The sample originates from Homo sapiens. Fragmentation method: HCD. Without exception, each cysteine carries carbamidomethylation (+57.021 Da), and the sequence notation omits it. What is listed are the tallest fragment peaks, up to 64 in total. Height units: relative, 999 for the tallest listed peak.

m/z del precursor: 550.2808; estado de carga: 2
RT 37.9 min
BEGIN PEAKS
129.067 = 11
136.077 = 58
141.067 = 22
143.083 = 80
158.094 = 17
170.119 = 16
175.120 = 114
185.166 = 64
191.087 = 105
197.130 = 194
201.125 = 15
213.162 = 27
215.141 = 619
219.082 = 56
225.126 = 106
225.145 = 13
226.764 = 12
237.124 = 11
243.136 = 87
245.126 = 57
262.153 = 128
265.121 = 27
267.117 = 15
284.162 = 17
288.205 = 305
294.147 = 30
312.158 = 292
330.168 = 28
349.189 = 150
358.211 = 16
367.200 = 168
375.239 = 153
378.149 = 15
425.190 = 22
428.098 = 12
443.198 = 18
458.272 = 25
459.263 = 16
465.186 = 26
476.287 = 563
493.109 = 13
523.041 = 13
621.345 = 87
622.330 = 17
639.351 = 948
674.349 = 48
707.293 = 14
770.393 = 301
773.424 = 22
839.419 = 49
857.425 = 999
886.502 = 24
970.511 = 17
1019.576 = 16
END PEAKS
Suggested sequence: ELSMYTLSR
Confidence: 80%
Competing matches: EISMYTLSR (confidence 20%)
Leucine and isoleucine cannot be told apart here.
Annotation, taking the likeliest candidate:
136.077: imm(Y)
158.094: y1-NH3
175.120: y1
191.087: internal SM-CO
201.125: internal LS
215.141: a2
219.082: internal SM
225.126: b2-H2O
237.124: internal YT-CO
243.136: b2
245.126: y2-NH3
262.153: y2
265.121: internal YT
312.158: b3-H2O
330.168: b3
358.211: y3-NH3
375.239: y3
443.198: b4-H2O
458.272: y4-H2O
459.263: y4-NH3
476.287: y4
621.345: y5-H2O
622.330: y5-NH3
639.351: y5
770.393: y6
839.419: y7-H2O
857.425: y7
970.511: y8